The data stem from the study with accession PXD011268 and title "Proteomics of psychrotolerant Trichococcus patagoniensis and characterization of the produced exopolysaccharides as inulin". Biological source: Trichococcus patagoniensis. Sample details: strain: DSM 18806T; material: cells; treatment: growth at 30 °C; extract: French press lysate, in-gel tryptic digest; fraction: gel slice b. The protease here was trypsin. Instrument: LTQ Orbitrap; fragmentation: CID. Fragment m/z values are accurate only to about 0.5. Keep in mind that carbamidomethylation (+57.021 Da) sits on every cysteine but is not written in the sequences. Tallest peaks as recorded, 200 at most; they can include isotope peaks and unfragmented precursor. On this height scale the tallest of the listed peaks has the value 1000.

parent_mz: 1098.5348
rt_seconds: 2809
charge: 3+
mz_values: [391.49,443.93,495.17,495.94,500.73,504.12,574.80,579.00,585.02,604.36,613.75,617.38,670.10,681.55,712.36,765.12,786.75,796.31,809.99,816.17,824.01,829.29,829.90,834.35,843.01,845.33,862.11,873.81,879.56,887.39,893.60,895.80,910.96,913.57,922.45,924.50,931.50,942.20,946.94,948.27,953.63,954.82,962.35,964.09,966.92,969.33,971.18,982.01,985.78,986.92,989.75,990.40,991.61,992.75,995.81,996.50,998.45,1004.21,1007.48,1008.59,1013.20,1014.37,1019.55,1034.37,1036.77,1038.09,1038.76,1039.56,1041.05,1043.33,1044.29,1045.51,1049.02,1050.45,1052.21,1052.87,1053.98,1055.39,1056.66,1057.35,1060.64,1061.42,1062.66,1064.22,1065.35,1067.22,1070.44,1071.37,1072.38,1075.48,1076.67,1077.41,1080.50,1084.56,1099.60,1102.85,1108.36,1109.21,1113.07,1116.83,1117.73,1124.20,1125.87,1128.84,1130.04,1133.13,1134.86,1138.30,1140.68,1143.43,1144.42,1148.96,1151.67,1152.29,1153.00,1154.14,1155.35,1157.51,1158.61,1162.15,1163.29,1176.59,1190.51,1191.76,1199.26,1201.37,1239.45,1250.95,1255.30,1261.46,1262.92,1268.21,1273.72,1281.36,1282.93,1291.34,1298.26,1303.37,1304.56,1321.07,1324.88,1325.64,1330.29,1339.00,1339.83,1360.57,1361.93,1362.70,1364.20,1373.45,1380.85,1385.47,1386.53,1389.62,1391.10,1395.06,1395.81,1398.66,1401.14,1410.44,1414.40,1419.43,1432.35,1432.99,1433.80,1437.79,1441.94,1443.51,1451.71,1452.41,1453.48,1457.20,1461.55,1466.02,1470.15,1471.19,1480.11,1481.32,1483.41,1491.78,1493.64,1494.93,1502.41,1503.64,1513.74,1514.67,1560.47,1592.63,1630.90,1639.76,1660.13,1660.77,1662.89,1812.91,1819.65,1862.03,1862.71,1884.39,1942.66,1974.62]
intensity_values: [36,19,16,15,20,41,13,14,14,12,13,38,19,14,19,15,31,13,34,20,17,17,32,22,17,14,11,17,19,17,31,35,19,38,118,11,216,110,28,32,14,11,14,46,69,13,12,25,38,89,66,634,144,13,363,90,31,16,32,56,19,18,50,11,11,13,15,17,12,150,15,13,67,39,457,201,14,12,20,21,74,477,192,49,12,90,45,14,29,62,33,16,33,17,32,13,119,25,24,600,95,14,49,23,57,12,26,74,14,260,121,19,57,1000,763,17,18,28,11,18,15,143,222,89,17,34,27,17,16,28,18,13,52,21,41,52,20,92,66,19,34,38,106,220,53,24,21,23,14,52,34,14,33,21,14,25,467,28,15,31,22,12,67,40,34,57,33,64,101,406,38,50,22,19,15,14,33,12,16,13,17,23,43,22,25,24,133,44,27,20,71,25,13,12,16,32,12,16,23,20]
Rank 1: GYLSQYMVTNNDKM(+15.99)EAELEAPYILITDR
Match probability: 0.99
Modifications: oxidation on M14
Chemical formula: C144H225N35O49S2
Bond coverage: 13 of 27
Taxon: Trichococcus patagoniensis
Neutral mass: 3292.583 Da
Order not shown by the fragments: G1-V8, N11-E15, P21-I23, T26-D27
Explained peaks: y4 = 504.12, y8 = 990.40, y9 = 1061.42, y10 = 1190.51, y19++ = 1125.87, y20++ = 1176.59, b8 = 942.20, b9 = 1043.33, b10 = 1157.51, b15++ = 895.80, b16++ = 931.50, b17++ = 995.81, b18++ = 1052.21, b19++ = 1116.83, b20++ = 1152.29, b23++ = 1339.00, b24++ = 1395.81, b25++ = 1452.41, b27++ = 1560.47, b16-H2O++ = 922.45, b17-H2O++ = 986.92, b20-H2O++ = 1143.43, b19-NH3++ or b19-H2O++ = 1108.36, b23-H2O++ or b23-NH3++ = 1330.29, b9 13C = 1044.29, b10 13C = 1158.61